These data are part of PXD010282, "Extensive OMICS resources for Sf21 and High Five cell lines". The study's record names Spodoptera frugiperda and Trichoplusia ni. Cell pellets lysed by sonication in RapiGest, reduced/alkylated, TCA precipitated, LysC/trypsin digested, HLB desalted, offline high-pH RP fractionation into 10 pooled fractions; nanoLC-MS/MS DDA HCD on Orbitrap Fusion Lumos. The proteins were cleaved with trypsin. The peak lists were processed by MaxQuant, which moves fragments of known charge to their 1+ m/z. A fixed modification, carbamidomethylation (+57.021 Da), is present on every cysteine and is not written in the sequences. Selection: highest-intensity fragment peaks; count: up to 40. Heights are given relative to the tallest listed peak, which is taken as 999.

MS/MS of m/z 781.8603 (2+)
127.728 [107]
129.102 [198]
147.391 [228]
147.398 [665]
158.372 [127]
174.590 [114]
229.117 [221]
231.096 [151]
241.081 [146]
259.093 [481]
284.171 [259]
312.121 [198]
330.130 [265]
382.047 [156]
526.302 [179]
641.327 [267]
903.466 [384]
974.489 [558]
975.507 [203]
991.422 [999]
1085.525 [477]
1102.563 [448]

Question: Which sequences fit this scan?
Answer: EEAMQAYVDELHK (0.99)

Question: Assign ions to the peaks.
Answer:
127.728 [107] ?
129.102 [198] y(1)-18
147.391 [228] ?
147.398 [665] ?
158.372 [127] ?
174.590 [114] ?
229.117 [221] ?
231.096 [151] a(2)
241.081 [146] b(2)-18
259.093 [481] b(2)
284.171 [259] y(2)
312.121 [198] b(3)-18
330.130 [265] b(3)
382.047 [156] ?
526.302 [179] y(4)
641.327 [267] y(5)
903.466 [384] y(7)
974.489 [558] y(8)
975.507 [203] ?
991.422 [999] ?
1085.525 [477] y(9)-17
1102.563 [448] y(9)

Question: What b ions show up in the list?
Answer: b2 and b3.